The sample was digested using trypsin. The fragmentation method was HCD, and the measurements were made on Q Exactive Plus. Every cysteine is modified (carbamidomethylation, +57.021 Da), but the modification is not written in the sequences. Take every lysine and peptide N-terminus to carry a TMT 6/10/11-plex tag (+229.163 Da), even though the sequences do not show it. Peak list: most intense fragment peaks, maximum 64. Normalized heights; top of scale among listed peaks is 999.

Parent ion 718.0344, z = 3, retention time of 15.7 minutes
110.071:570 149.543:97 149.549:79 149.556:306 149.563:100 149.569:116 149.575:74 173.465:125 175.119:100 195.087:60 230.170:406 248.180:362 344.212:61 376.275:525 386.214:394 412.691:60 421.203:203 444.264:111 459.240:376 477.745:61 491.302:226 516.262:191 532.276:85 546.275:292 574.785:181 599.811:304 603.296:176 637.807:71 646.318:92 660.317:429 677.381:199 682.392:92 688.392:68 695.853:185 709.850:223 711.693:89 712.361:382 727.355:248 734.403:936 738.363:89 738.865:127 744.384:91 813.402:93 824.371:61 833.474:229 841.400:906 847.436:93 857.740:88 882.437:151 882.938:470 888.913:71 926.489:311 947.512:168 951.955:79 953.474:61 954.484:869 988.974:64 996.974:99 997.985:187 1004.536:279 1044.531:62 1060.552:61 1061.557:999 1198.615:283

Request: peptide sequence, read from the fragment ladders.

For the precursor at m/z 718.0344 in charge state 3+, the neutral mass is 2151.081 Da.

y series, read from the C-terminus, starting from water plus a proton (19.018):
y1 376.275: +357.257 = K(+229.16)
y2 491.302: +115.027 = D
y3 677.381: +186.079 = W
y4 734.403: +57.022 = G
y5 833.474: +99.071 = V
y6 947.512: +114.038 = N
y7 1004.536: +57.024 = G
y8 1061.557: +57.021 = G
y9 1198.615: +137.058 = H
Remainder from the last y ion to MH+: 953.47 = an open gap

Start at 1.007 (a proton) and follow the b series from the N-terminus:
b1 344.212: +343.205 = N with the terminal +229.16
b2 459.240: +115.028 = possibly D
b3 516.262: +57.022 = G
b5 727.355: +211.093 = possibly N + P (order not shown)
b6 841.400: +114.045 = N
b7 954.484: +113.084 = L/I

Sequence with mass gaps: N[115.028]G[211.093]NLHGGNVGWDK. L = Leu or Ile.

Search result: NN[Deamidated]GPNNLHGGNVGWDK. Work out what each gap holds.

115.028: N[Deamidated], 115.027 by calculation
211.093: PN, 211.096 by calculation
Peptide mass: 2151.086 Da (calculated).

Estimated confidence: 99%
Fragment annotation: 1061.557 (y8); 734.403 (y4); 841.400 (b6); 954.484 (b7); 110.071 (immonium H); 376.275 (y1); 660.317 (b11(2+)); 230.170 (cleaved tag); 712.361 (prec-NH3(3+)); 459.240 (b2); 926.489 (a7); 599.811 (y9(2+)); 546.275 (b8(2+)); 1198.615 (y9); 1004.536 (y7); 727.355 (b5); 833.474 (y5); 491.302 (y2); 709.850 (b12(2+)); 677.381 (y3); 516.262 (b3); 574.785 (b9(2+)); 603.296 (b10(2+)); 947.512 (y6); 738.865 (b13(2+)+i); 813.402 (a6); 847.436 (y14(2+)); 738.363 (b13(2+)); 888.913 (b15(2+)); 1044.531 (y8-NH3); 344.212 (b1); 824.371 (b6-NH3); 195.087 (HG internal)